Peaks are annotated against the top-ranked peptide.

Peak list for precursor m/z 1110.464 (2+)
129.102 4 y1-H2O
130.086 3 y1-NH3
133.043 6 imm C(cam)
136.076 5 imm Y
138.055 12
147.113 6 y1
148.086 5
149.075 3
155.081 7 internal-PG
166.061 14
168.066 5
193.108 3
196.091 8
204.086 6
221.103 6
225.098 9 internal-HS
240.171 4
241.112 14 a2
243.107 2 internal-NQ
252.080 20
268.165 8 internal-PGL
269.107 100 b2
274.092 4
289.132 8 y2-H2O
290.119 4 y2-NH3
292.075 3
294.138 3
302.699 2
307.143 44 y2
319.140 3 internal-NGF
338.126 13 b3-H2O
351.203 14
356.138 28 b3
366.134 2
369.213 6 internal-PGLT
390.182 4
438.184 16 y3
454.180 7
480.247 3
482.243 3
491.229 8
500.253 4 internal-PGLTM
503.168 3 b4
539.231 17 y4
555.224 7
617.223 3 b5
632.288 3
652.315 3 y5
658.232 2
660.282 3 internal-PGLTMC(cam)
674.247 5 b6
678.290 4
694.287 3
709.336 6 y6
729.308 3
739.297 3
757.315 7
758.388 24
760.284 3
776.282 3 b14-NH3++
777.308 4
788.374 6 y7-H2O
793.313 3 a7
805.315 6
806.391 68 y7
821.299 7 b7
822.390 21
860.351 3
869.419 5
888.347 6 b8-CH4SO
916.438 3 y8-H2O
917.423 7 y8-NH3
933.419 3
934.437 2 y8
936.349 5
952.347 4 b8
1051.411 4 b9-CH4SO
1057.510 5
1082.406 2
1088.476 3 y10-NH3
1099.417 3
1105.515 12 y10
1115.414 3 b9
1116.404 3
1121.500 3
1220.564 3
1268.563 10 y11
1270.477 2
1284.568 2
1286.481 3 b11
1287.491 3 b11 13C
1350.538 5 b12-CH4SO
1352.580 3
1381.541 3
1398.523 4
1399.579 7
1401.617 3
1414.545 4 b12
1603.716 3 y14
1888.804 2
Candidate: MHSM(ox)NGFMYGNQPGLTMC(cam)K 95%
Molecular formula: C92H142N26O28S5; Explained intensity: 63%; Bond coverage: 16 of 18; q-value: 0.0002; From protein: Ceruloplasmin (CP, P00450); Protein positions: 620-638; Taxon: Homo sapiens; Neutral mass: 2218.913 Da; Order not fixed by the main ion series: M1-H2, G10-N11

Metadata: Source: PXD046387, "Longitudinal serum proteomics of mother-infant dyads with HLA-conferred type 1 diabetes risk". The biological source of the sample is Homo sapiens. Proteolytic enzyme: trypsin. Peptides were fragmented with HCD and the spectra were recorded on Q Exactive HF.